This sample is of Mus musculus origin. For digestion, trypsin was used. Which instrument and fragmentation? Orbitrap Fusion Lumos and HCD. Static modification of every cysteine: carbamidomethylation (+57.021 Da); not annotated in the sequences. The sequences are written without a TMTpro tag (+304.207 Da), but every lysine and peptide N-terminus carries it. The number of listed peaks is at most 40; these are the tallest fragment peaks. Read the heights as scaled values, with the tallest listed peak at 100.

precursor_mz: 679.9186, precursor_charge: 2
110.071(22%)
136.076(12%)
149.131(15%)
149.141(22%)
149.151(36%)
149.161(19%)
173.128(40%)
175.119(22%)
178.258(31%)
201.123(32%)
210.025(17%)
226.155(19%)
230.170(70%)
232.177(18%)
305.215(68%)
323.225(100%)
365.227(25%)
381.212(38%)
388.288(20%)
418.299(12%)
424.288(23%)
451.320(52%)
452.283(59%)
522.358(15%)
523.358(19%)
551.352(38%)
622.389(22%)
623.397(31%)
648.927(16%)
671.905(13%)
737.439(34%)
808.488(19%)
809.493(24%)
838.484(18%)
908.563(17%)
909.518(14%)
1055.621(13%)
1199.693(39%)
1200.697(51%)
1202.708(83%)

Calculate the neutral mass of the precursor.
1357.823 Da; that is (m/z − 1.00728) times 2.

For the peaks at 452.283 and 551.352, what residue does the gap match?
The step is 99.069; valine (V) has residue mass 99.068 and matches it.

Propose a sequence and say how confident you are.
FVANTAK (prob. 99%)

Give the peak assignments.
{"451.320": "y1", "522.358": "y2", "808.488": "y5", "452.283": "b1", "551.352": "b2", "622.389": "b3", "424.288": "a1", "523.358": "a2", "305.215": "cleaved tag"}